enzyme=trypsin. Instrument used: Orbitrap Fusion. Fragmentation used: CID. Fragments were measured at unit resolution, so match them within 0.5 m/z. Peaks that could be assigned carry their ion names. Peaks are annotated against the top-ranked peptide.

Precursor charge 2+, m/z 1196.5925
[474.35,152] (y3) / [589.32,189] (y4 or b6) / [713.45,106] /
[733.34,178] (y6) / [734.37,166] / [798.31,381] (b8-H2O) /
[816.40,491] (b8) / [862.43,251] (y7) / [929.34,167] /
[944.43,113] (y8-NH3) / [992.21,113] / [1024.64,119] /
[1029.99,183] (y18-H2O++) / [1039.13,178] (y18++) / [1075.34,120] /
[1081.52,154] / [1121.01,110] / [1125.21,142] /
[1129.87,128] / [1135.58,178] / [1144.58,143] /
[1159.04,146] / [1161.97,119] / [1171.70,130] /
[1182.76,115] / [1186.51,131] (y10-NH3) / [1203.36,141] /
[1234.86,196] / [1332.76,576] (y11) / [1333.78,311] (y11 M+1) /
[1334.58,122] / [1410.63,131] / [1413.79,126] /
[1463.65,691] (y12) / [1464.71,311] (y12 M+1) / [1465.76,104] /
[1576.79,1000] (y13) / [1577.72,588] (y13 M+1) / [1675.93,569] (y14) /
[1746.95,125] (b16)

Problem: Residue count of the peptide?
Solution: Its length is 21 residues.

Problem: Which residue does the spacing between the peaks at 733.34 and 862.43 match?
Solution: The spacing comes out at 129.09. That corresponds to glutamate (E), residue mass 129.04.

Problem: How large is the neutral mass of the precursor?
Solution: (m/z − 1.00728) × 2 = 2391.170 Da.

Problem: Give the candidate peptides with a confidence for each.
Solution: VTDESGKVLMEQNVESGDIWR
Confidence in the match: confident

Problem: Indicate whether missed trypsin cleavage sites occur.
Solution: Missed sites: 1, after K7.

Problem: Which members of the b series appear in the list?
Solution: b8 and b16.

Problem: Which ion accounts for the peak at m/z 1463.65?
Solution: Assignment for m/z 1463.65: y12, i.e. the last 12 residues (MEQNVESGDIWR), charge 1+.

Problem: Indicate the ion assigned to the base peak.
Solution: m/z 1576.79: y13, the last 13 residues (LMEQNVESGDIWR), charge 1+.